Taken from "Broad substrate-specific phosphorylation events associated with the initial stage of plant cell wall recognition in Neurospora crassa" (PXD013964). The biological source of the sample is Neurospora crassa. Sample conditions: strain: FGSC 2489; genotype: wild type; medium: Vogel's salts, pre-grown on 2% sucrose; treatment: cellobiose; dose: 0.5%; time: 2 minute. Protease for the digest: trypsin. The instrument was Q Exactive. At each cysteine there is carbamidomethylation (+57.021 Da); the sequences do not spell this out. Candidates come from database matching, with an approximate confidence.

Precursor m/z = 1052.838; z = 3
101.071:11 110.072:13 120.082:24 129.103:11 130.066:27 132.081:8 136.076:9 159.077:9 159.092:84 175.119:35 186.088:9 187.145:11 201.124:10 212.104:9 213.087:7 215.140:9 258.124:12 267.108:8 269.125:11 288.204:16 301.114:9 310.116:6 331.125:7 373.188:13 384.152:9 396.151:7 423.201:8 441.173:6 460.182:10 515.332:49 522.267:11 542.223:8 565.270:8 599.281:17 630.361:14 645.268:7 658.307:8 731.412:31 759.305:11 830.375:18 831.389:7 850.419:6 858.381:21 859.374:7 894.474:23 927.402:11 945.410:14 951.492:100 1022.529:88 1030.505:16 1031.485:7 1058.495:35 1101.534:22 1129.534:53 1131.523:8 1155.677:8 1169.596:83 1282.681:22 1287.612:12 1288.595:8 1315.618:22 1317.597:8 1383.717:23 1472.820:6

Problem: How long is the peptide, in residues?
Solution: Residue count: 28.

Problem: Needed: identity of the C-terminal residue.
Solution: That is arginine (R).

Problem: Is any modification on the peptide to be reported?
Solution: None.

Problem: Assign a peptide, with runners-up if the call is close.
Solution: SREPECVSLAWSADGQTLFAGYTDNIIR
Chance of being right: 99%
Next best: none close

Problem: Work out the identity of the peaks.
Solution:
y8: 951.492
y9: 1022.529
imm(W): 159.092
y10: 1169.596
b10: 1129.534
y4: 515.332
y1: 175.119
b9: 1058.495
y6: 731.412
imm(F): 120.082
y12: 1383.717
y7: 894.474
b11: 1315.618
a10: 1101.534
y11: 1282.681
b7: 858.381
b5: 599.281
a9: 1030.505
y2: 288.204
b8: 945.410
y5: 630.361
b3: 373.188
internal-AW: 258.124
a11: 1287.612
b6: 759.305
imm(Q): 101.071
b8-18: 927.402
internal-TL-28: 187.145
internal-SL: 201.124
internal-WSAD: 460.182
imm(Y): 136.076
internal-GQ: 186.088
internal-DGQ: 301.114
internal-TL: 215.140
internal-SA: 159.077
b10^2: 565.270
b11^2: 658.307
internal-TDN: 331.125